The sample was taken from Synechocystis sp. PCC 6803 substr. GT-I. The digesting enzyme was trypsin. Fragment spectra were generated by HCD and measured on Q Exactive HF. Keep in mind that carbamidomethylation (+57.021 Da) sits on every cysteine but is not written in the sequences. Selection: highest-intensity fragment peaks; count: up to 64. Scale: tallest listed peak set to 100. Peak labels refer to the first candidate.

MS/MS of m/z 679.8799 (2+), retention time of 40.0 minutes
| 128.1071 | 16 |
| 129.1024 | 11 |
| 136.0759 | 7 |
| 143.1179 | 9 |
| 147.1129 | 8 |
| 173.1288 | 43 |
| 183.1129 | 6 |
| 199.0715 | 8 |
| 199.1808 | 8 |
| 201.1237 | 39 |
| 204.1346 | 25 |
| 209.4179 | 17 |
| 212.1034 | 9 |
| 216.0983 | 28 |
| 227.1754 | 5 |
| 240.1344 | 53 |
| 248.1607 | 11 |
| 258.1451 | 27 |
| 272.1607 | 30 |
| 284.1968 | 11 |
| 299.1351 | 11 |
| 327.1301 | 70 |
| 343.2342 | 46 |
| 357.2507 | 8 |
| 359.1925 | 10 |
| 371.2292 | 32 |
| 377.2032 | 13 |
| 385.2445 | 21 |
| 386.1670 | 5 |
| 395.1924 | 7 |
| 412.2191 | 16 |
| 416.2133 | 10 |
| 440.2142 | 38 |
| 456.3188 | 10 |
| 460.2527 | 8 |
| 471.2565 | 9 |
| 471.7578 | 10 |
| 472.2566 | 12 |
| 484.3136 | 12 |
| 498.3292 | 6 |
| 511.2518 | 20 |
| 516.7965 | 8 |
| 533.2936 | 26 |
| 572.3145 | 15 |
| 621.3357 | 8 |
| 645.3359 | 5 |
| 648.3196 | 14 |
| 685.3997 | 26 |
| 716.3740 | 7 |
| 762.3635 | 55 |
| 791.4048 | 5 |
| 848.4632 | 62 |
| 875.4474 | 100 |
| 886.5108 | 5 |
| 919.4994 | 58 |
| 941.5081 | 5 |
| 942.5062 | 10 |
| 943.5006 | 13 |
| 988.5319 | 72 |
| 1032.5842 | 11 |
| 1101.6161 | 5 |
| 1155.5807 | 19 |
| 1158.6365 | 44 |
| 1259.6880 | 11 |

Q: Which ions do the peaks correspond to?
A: y8 = 875.45 | y9 = 988.53 | y7 = 762.36 | b3-H2O = 240.13 | a4 = 343.23 | y11 = 1158.64 | a2 = 173.13 | b2 = 201.12 | b4 = 371.23 | internal TGL = 272.16 | b3 = 258.15 | y5 = 533.29 | internal TGLI = 385.24 | y6 = 648.32 | y3 = 377.20 | b5 = 484.31 | internal GLI = 284.20 | y2 = 248.16 | y1-H2O = 129.10 | y12 = 1259.69 | y3-H2O = 359.19 | a5 = 456.32 | internal LI-CO = 199.18 | y1 = 147.11 | y12-H2O²⁺ = 621.34 | b2-H2O = 183.11 | internal LI = 227.18 | y10 = 1101.62 | internal NDGV = 386.17

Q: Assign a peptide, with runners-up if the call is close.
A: VTGLIINDGVETK (99%)

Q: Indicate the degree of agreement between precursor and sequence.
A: We calculate m/z 679.8799, so the error is 0.0 ppm.

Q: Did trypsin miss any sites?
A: Missed sites: 0.

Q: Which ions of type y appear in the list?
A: y1, y2, y3, y5, y6, y7, y8, y9, y10, y11 and y12.